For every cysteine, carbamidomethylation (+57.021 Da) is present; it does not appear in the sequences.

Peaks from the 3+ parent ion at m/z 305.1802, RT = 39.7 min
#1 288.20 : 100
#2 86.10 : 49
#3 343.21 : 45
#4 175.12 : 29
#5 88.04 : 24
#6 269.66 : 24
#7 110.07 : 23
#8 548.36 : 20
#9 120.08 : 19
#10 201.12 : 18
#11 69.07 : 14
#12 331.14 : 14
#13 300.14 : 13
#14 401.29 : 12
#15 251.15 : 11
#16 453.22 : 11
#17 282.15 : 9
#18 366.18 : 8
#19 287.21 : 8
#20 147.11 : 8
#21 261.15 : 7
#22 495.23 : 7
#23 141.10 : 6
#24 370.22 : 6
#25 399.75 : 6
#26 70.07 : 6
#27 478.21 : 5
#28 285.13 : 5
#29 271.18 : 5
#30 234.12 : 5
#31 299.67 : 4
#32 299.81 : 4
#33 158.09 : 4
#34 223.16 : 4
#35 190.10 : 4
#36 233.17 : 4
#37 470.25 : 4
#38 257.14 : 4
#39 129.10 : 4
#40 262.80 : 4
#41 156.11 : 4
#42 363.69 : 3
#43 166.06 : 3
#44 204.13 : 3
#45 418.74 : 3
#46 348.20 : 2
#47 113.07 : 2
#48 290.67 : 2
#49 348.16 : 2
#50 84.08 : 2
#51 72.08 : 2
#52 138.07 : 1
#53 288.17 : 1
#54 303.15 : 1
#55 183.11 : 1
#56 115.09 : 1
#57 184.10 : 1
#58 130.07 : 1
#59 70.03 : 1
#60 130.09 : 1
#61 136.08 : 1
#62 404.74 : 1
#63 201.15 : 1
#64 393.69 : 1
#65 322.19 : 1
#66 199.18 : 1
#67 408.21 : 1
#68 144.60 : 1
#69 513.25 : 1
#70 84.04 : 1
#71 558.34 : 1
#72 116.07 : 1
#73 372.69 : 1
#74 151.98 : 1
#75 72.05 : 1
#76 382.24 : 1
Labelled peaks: 175.12 is y1 +R; 288.20 is y2 +L; 144.60 is y2^2; 401.29 is y3 +I; 201.15 is y3^2; 548.36 is y4 +F; 343.21 is y5^2 +H; 399.75 is y6^2 +L; 366.18 is b3 +DLH; 513.25 is b4 +F; 158.09 is y1-NH3; 271.18 is y2-NH3; 348.16 is b3-H2O; 495.23 is b4-H2O; 88.04 is a1; 201.12 is a2; 223.16 is int(LH-CO); 251.15 is int(LH); 257.14 is int(HF-CO); 285.13 is int(HF); 86.10 is L/I immonium; 110.07 is H immonium; 120.08 is F immonium
Potential peptides:
- DLHFILR	near certain, 99%
Molecular formula: C43H68N12O10
Monoisotopic mass: 912.5181 Da
Cleavages seen: 6 of 6
Protein match: FAM69 protein-kinase domain-containing protein (PSYICH_LOCUS13373, A0A9P0D7H8)
Precursor neutral mass: 912.519 Da
Stretches of unproven order: none

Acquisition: The biological source of the sample is Psylliodes chrysocephalus. Sample conditions: material: whole body, adult females (pool of 4). For digestion, trypsin was used. The instrument was Q Exactive, and the fragmentation method was HCD.